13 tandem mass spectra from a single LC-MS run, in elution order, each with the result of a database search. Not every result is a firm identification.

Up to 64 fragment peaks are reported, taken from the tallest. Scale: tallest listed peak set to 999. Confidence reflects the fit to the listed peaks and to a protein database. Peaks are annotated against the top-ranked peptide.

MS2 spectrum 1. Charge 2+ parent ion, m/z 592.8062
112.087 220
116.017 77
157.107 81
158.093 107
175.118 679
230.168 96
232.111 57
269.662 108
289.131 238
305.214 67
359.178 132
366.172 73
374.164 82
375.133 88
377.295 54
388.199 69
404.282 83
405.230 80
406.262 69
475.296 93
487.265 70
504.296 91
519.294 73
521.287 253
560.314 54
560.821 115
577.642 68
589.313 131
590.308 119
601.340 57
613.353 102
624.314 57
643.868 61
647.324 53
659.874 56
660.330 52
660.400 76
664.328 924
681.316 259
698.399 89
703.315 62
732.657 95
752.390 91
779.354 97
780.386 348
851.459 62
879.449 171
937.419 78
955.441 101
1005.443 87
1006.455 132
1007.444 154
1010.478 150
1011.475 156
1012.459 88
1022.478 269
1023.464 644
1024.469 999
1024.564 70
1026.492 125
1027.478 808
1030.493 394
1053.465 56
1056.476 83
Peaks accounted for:
| m/z | ion |
|---|---|
| 175.118 | y1 |
| 405.230 | y3 |
| 504.296 | y4 |
| 664.328 | y5 |
| 779.354 | y6 |
| 406.262 | b1 |
| 521.287 | b2 |
| 681.316 | b3 |
| 780.386 | b4 |
| 879.449 | b5 |
| 1010.478 | b6 |
| 157.107 | y1-H2O |
| 158.093 | y1-NH3 |
| 289.131 | y2-NH3 |
| 388.199 | y3-NH3 |
| 487.265 | y4-NH3 |
| 752.390 | a4 |
| 851.459 | a5 |
| 375.133 | int(DC[Carbamidomethyl]V) |
| 112.087 | immonium R-NH3 |
| 305.214 | intact tag |
| 1011.475 | b6 13C |
Top hit: [TMTpro]-TDC[Carbamidomethyl]VVMR
Certainty: 0.99

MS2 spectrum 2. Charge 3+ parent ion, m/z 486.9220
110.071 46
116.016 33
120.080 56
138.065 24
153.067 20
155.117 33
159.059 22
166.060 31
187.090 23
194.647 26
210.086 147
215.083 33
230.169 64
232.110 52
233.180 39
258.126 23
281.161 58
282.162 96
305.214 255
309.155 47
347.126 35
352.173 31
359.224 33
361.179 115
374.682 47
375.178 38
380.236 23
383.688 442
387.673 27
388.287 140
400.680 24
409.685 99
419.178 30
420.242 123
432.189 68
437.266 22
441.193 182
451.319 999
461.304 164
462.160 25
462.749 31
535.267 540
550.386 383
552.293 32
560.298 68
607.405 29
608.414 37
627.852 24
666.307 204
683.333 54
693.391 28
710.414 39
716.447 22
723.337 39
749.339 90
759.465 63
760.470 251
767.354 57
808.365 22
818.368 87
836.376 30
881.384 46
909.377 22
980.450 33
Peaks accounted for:
| m/z | ion |
|---|---|
| 451.319 | y1 |
| 550.386 | y2 |
| 710.414 | y3 |
| 462.749 | y5++ |
| 420.242 | b1 |
| 535.267 | b2 |
| 666.307 | b3 |
| 749.339 | b4 |
| 909.377 | b5 |
| 693.391 | y3-NH3 |
| 881.384 | a5 |
| 187.090 | int(MT[Dehydrated]-CO) |
| 215.083 | int(MT[Dehydrated]) |
| 305.214 | intact tag |
Top hit: [TMTpro]-DDMT[Dehydrated]C[Carbamidomethyl]VK[TMTpro]
Certainty: 0.90

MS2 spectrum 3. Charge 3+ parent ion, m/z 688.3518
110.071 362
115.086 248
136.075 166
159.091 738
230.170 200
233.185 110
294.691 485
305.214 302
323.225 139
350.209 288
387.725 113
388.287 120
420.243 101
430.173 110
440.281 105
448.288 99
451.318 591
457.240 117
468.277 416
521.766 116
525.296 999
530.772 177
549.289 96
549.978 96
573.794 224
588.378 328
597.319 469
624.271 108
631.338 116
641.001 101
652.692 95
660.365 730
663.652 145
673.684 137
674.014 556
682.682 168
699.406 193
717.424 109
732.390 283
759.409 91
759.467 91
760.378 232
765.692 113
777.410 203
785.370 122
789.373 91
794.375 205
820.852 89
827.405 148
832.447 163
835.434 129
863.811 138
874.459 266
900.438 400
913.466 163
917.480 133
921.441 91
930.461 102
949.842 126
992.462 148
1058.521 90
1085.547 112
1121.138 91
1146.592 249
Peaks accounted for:
| m/z | ion |
|---|---|
| 451.318 | y1 |
| 588.378 | y2 |
| 294.691 | y2++ |
| 717.424 | y3 |
| 832.447 | y4 |
| 468.277 | b1 |
| 597.319 | b2 |
| 760.378 | b3 |
| 699.406 | y3-H2O |
| 350.209 | y3-H2O++ |
| 440.281 | a1 |
| 732.390 | a3 |
| 682.682 | prec-NH3+++ |
| 110.071 | immonium H |
| 136.075 | immonium Y |
| 159.091 | immonium W |
| 305.214 | intact tag |
Top hit: [TMTpro]-YEYRWQ[Deamidated]DEHK[TMTpro]
Certainty: 0.80
Other possibilities: [TMTpro]-YEYRWQDEHK[TMTpro] via the M+1 peak - 0.05
A deamidated peptide is hard to tell from a heavier isotope of the unmodified one.

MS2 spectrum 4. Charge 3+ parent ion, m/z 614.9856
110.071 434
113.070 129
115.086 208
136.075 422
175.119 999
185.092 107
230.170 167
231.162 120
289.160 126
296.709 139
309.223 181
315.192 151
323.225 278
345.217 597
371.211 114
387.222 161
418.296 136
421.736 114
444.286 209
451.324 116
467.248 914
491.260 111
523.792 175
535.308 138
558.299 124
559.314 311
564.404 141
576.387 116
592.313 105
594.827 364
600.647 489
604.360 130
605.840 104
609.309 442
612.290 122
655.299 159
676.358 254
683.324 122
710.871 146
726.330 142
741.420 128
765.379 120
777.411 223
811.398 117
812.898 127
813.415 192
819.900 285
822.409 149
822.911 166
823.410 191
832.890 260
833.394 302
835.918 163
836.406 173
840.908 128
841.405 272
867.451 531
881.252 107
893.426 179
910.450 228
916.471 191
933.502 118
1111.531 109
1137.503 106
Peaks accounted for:
| m/z | ion |
|---|---|
| 175.119 | y1 |
| 655.299 | y4 |
| 726.330 | y5 |
| 910.450 | y7 |
| 231.162 | b1++ |
| 345.217 | b3++ |
| 933.502 | b5 |
| 467.248 | b5++ |
| 523.792 | b6++ |
| 559.314 | b7++ |
| 594.827 | b8++ |
| 676.358 | b9++ |
| 893.426 | y7-NH3 |
| 1137.503 | y9-NH3 |
| 916.471 | b5-NH3 |
| 609.309 | prec-NH3+++ |
| 136.075 | immonium Y |
Top hit: [TMTpro]-RLDEDLAAYC[Carbamidomethyl]R[Deamidated]R
Certainty: 0.90

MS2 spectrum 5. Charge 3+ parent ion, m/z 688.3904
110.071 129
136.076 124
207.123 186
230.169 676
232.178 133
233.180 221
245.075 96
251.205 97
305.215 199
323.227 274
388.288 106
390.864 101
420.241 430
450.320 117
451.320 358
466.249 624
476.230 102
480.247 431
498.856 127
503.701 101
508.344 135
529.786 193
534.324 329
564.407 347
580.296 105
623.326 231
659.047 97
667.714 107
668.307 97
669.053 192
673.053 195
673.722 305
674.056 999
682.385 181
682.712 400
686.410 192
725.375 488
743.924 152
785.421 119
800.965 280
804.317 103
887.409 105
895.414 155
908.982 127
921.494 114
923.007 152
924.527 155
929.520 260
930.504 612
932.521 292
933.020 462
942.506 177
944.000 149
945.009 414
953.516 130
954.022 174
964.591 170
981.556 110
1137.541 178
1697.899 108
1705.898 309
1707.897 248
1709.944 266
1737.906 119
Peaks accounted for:
| m/z | ion |
|---|---|
| 451.320 | y1 |
| 498.856 | y3++ |
| 686.410 | y6++ |
| 743.924 | y7++ |
| 420.241 | b1 |
| 682.385 | prec-NH3+++ |
| 305.215 | intact tag |
Top hit: [TMTpro]-DRDMDELK[TMTpro]K[TMTpro] via the M+1 peak
Certainty: 0.40

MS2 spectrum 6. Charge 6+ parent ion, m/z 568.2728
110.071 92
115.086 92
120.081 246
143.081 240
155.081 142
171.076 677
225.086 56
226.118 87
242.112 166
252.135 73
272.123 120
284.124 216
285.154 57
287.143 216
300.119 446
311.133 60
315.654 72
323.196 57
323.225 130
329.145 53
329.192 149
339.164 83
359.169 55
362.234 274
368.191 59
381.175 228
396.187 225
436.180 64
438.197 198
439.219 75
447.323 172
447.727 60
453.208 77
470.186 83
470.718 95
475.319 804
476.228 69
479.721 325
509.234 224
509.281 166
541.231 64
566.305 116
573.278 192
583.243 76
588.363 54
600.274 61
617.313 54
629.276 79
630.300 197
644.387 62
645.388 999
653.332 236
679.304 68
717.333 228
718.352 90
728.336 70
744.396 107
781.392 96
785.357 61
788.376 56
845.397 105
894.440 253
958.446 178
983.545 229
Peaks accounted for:
| m/z | ion |
|---|---|
| 329.192 | y3 |
| 476.228 | y4 |
| 573.278 | y5 |
| 287.143 | y5++ |
| 630.300 | y6 |
| 315.654 | y6++ |
| 717.333 | y7 |
| 359.169 | y7++ |
| 788.376 | y8 |
| 845.397 | y9 |
| 958.446 | y10 |
| 479.721 | y10++ |
| 629.276 | y13++ |
| 362.234 | b1 |
| 475.319 | b2 |
| 588.363 | b3 |
| 645.388 | b4 |
| 983.545 | b8 |
| 509.281 | y5-CH4SO |
| 566.305 | y6-CH4SO |
| 653.332 | y7-CH4SO |
| 781.392 | y9-CH4SO |
| 894.440 | y10-CH4SO |
| 447.727 | y10-CH4SO++ |
| 470.718 | y10-H2O++ |
| 447.323 | a2 |
| 143.081 | int(P[Oxidation]G-CO) |
| 155.081 | int(GP) |
| 171.076 | int(P[Oxidation]G) |
| 226.118 | int(PQ) |
| 242.112 | int(P[Oxidation]GA) |
| 252.135 | int(GPP) |
| 284.124 | int(PGE) |
| 300.119 | int(GEP[Oxidation]) |
| 329.145 | int(P[Oxidation]GAS) |
| 339.164 | int(PP[Oxidation]GA) |
| 381.175 | int(P[Oxidation]GPP[Oxidation]) |
| 396.187 | int(P[Oxidation]GPQ) |
| 438.197 | int(P[Oxidation]GPP[Oxidation]G) |
| 453.208 | int(P[Oxidation]GPQG) |
| 470.186 | int(P[Oxidation]GEP[Oxidation]G) |
| 509.234 | int(P[Oxidation]GPP[Oxidation]GA) |
| 600.274 | int(P[Oxidation]GPQGF) |
| 120.081 | immonium F |
Top hit: [TMTpro]-GLP[Oxidation]GPP[Oxidation]GAP[Oxidation]GPQGFQGPPGEP[Oxidation]GEP[Oxidation]GASGPM[Oxidation]GPR
Certainty: 0.15
Other possibilities: [TMTpro]-GLP[Oxidation]GPP[Oxidation]GAPGPQGFQGPP[Oxidation]GEP[Oxidation]GEP[Oxidation]GASGPM[Oxidation]GPR - 0.15
The fragments leave the site open.

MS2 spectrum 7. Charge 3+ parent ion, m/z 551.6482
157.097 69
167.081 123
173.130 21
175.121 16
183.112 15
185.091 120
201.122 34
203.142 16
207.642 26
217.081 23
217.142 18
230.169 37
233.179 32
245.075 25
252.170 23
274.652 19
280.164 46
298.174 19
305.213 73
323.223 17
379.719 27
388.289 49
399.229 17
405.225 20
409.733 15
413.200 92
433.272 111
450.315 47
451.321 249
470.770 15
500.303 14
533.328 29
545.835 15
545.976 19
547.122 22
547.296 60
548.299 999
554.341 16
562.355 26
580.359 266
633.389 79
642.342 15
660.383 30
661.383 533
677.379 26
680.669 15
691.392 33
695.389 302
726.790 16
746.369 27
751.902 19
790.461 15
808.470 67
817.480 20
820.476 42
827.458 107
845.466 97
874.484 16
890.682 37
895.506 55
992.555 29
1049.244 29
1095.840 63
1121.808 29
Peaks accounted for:
| m/z | ion |
|---|---|
| 451.321 | y1 |
| 580.359 | y2 |
| 695.389 | y3 |
| 808.470 | y4 |
| 895.506 | y5 |
| 992.555 | y6 |
| 433.272 | b1 |
| 548.299 | b2 |
| 661.383 | b3 |
| 845.466 | b5 |
| 562.355 | y2-H2O |
| 677.379 | y3-H2O |
| 790.461 | y4-H2O |
| 827.458 | b5-H2O |
| 633.389 | a3 |
| 545.976 | prec-NH3+++ |
| 157.097 | int(PS-CO) |
| 167.081 | int(PS-H2O) |
| 173.130 | int(SL-CO) |
| 183.112 | int(SL-H2O) |
| 185.091 | int(PS) |
| 201.122 | int(SL) |
| 217.081 | int(DE-CO) |
| 245.075 | int(DE) |
| 280.164 | int(LPS-H2O) |
| 298.174 | int(LPS) |
| 413.200 | int(DLPS) |
| 305.213 | intact tag |
Top hit: [TMTpro]-QDLPSLDEK[TMTpro]
Certainty: 0.99

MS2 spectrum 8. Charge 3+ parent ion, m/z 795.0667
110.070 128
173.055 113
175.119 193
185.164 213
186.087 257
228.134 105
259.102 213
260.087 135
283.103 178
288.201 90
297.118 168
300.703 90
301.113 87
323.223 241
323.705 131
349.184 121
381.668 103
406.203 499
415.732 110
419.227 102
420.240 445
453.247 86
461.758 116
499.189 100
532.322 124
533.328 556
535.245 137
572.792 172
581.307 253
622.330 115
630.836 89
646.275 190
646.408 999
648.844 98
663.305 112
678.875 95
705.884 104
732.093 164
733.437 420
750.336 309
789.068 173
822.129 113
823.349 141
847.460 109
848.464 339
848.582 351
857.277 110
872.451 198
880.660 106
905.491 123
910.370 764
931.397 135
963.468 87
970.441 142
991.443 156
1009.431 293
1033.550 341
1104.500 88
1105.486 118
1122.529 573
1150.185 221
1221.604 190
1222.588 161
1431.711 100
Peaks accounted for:
| m/z | ion |
|---|---|
| 175.119 | y1 |
| 349.184 | y3 |
| 406.203 | y4 |
| 535.245 | y5 |
| 663.305 | y6 |
| 750.336 | y7 |
| 910.370 | y8 |
| 1009.431 | y9 |
| 1122.529 | y10 |
| 1221.604 | y11 |
| 420.240 | b1 |
| 533.328 | b2 |
| 646.408 | b3 |
| 733.437 | b4 |
| 848.464 | b5 |
| 905.491 | b6 |
| 1033.550 | b7 |
| 646.275 | y6-NH3 |
| 991.443 | y9-H2O |
| 1104.500 | y10-H2O |
| 1105.486 | y10-NH3 |
| 789.068 | prec-NH3+++ |
| 173.055 | int(N[Deamidated]G) |
| 186.087 | int(GQ) |
| 228.134 | int(QV) |
| 260.087 | int(SN[Deamidated]G) |
| 301.113 | int(N[Deamidated]GQ) |
Top hit: [TMTpro]-DILSN[Deamidated]GQQVLVC[Carbamidomethyl]SQEGSSR via the M+1 peak
Certainty: 0.90

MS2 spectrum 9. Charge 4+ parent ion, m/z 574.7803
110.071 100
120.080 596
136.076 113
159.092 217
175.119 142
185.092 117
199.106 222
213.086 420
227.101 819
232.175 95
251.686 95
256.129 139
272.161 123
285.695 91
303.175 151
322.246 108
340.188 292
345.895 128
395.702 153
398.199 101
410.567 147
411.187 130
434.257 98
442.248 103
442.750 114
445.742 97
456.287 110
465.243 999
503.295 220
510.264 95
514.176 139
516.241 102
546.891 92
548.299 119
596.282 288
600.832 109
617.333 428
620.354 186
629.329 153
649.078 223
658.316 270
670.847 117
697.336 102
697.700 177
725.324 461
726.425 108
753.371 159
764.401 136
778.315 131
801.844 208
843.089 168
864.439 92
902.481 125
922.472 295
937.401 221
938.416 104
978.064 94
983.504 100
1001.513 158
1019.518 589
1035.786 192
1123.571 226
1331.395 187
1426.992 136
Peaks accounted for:
| m/z | ion |
|---|---|
| 175.119 | y1 |
| 303.175 | y2 |
| 503.295 | y4 |
| 617.333 | y5 |
| 764.401 | y6 |
| 922.472 | y8 |
| 1019.518 | y9 |
| 510.264 | y9++ |
| 465.243 | b1 |
| 596.282 | b2 |
| 725.324 | b3 |
| 937.401 | b5 |
| 1001.513 | y9-H2O |
| 670.847 | y12-H2O++ |
| 697.336 | a3 |
| 256.129 | int(PSA) |
| 120.080 | immonium F |
Top hit: [TMTpro]-C[Carbamidomethyl]MEPDPEIPSAFNSLQR via the M+1 peak
Certainty: 0.99

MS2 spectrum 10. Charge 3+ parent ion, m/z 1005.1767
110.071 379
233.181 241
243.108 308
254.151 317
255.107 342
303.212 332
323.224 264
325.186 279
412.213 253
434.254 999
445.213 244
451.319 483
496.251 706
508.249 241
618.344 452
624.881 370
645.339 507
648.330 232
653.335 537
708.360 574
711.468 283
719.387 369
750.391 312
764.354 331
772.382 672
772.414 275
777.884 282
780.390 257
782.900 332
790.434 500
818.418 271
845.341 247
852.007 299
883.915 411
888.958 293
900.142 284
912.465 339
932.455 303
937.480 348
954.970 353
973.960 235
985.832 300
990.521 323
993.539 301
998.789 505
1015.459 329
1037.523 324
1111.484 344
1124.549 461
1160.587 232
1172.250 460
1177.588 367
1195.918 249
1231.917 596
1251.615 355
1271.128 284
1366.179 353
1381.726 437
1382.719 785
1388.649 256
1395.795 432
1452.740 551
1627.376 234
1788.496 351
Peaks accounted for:
| m/z | ion |
|---|---|
| 508.249 | y4 |
| 708.360 | y6 |
| 1037.523 | y9 |
| 1124.549 | y10 |
| 1452.740 | y14 |
| 434.254 | b1 |
| 618.344 | b3 |
| 719.387 | b4 |
| 790.434 | b5 |
| 772.414 | b5-H2O |
| 772.382 | b13-NH3++ |
| 243.108 | int(GGQ) |
Top hit: [TMTpro]-EPSTASGGGQLN[Deamidated]RAGSISTLDSLDFAR via the M+1 peak
Certainty: 0.70
Other possibilities: [TMTpro]-EPSTASGGGQ[Deamidated]LNRAGSISTLDSLDFAR via the M+1 peak - 0.20

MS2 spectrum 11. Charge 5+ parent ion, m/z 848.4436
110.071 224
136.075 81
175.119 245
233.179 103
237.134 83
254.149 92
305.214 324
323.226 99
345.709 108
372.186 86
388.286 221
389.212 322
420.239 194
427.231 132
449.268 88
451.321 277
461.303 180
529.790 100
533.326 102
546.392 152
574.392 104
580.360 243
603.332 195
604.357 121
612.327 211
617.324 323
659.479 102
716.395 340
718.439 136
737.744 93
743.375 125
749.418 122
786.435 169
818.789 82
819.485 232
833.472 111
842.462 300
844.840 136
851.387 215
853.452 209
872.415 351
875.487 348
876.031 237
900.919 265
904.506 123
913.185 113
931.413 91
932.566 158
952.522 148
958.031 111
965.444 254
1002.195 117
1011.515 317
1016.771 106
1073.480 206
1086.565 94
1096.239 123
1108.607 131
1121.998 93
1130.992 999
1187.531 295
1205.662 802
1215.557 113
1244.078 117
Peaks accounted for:
| m/z | ion |
|---|---|
| 175.119 | y1 |
| 389.212 | y3 |
| 617.324 | y5 |
| 716.395 | y6 |
| 853.452 | y7 |
| 427.231 | y7++ |
| 952.522 | y8 |
| 1108.607 | y10 |
| 1205.662 | y11 |
| 603.332 | y11++ |
| 819.485 | y12++ |
| 876.031 | y13++ |
| 932.566 | y14++ |
| 449.268 | b2 |
| 612.327 | b3 |
| 743.375 | b4 |
| 872.415 | b5 |
| 1215.557 | b8 |
| 851.387 | b12++ |
| 900.919 | b13++ |
| 965.444 | b14++ |
| 1073.480 | b16++ |
| 1130.992 | b17++ |
| 1187.531 | b18++ |
| 1244.078 | b19++ |
| 1011.515 | b21+++ |
| 372.186 | y3-NH3 |
| 1121.998 | b17-H2O++ |
| 844.840 | prec-NH3^5 |
| 237.134 | int(VH) |
| 254.149 | int(PGV) |
| 546.392 | int(LK[TMTpro]) |
| 659.479 | int(ILK[TMTpro]) |
| 110.071 | immonium H |
| 136.075 | immonium Y |
| 305.214 | intact tag |
Top hit: [TMTpro]-GSYMEVEDN[Deamidated]RSQVETDDLILK[TMTpro]PGVVHVIDVDR via the M+1 peak
Certainty: 0.70
Other possibilities: [TMTpro]-GSYMEVEDNRSQ[Deamidated]VETDDLILK[TMTpro]PGVVHVIDVDR via the M+1 peak - 0.20

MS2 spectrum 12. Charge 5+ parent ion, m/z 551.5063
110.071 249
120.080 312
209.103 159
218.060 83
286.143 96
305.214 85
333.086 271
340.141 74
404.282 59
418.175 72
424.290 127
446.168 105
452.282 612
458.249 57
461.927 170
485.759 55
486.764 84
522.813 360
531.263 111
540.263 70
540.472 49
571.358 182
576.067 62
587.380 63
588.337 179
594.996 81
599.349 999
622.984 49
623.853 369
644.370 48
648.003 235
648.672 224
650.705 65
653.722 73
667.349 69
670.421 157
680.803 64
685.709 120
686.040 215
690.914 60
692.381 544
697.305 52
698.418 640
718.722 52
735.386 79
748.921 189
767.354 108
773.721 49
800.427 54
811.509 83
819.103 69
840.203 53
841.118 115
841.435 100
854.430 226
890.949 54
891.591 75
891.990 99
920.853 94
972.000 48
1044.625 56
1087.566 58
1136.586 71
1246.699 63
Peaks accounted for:
| m/z | ion |
|---|---|
| 458.249 | y3 |
| 1044.625 | y6 |
| 522.813 | y6++ |
| 588.337 | y7++ |
| 1246.699 | y8 |
| 623.853 | y8++ |
| 692.381 | y9++ |
| 461.927 | y9+++ |
| 748.921 | y10++ |
| 648.003 | y14+++ |
| 685.709 | y15+++ |
| 718.722 | y16+++ |
| 452.282 | b1 |
| 599.349 | b2 |
| 698.418 | b3 |
| 811.509 | b4 |
| 424.290 | a1 |
| 571.358 | a2 |
| 670.421 | a3 |
| 209.103 | int(HA) |
| 218.060 | int(C[Carbamidomethyl]G) |
| 333.086 | int(C[Carbamidomethyl]GD) |
| 340.141 | int(HAM) |
| 446.168 | int(LC[Carbamidomethyl]GD) |
| 587.380 | int(PGK[TMTpro]) |
| 110.071 | immonium H |
| 120.080 | immonium F |
| 305.214 | intact tag |
| 686.040 | y15+++ 13C |
Top hit: [TMTpro]-FFVLC[Carbamidomethyl]GDLIHAMPGK[TMTpro]PWR via the M+1 peak
Certainty: 0.99

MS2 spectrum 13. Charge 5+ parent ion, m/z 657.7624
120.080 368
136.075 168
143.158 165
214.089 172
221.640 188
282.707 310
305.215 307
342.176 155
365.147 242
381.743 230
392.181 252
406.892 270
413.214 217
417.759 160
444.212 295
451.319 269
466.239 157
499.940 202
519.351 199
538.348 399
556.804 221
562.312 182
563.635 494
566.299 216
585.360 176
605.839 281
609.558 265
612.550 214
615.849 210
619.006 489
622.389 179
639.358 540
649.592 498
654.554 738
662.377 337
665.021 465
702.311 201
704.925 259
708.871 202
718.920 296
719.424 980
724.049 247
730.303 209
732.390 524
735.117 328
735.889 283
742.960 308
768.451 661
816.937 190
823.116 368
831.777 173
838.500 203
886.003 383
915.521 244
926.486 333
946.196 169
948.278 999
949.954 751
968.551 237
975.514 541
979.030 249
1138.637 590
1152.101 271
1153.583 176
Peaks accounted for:
| m/z | ion |
|---|---|
| 451.319 | y1 |
| 538.348 | y2 |
| 605.839 | b7++ |
| 662.377 | b8++ |
| 718.920 | b9++ |
| 768.451 | b10++ |
| 915.521 | y5-CH4SO |
| 120.080 | immonium F |
| 719.424 | b9++ 13C |
Top hit: [TMTpro]-FNRPFLMIIVPTDTQNIFFM[Oxidation]SK[TMTpro] via the M+1 peak
Certainty: 0.65

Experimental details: Organism: Homo sapiens. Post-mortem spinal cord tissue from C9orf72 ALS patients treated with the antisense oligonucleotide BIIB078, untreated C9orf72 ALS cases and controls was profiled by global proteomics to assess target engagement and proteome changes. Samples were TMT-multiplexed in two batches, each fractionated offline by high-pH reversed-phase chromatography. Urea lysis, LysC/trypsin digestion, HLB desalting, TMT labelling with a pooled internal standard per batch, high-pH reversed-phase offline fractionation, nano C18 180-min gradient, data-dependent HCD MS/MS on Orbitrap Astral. Sample conditions: run type: fraction series; material: spinal cord tissue; extract: high-pH reversed-phase peptide fraction; fraction: 62. For digestion, trypsin was used. Tandem mass spectra were obtained on Orbitrap Astral by means of HCD fragmentation.